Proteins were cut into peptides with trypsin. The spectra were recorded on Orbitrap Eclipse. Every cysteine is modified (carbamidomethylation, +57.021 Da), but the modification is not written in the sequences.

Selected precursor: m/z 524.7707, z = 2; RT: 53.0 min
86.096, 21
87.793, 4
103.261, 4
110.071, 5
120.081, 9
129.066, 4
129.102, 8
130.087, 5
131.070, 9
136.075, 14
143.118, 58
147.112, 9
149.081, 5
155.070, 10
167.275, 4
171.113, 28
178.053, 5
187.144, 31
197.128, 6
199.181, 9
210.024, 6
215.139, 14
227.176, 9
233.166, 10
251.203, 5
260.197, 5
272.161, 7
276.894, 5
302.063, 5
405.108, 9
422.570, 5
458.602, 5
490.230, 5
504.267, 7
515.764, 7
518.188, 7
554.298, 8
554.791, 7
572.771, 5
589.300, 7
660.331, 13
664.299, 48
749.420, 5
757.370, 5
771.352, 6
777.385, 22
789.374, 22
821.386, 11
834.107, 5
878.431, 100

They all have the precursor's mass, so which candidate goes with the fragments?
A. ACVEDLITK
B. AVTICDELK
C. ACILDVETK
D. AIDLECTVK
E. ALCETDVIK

Candidate B, AVTICDELK. Matching the b and y ions to the spectrum gives 1 for A, 8 for B, 1 for C, 1 for D and 2 for E.

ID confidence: secure, 99%
Ions assigned:
86.096 Imm-L/I
129.102 y1-H2O
130.087 y1-NH3
143.118 a2
147.112 y1
171.113 b2
187.144 int TI-CO
197.128 int TI-H2O
215.139 int TI
260.197 y2
272.161 b3
405.108 int CDE
504.267 y4
515.764 precursor-H2O^2
664.299 y5
777.385 y6
878.431 y7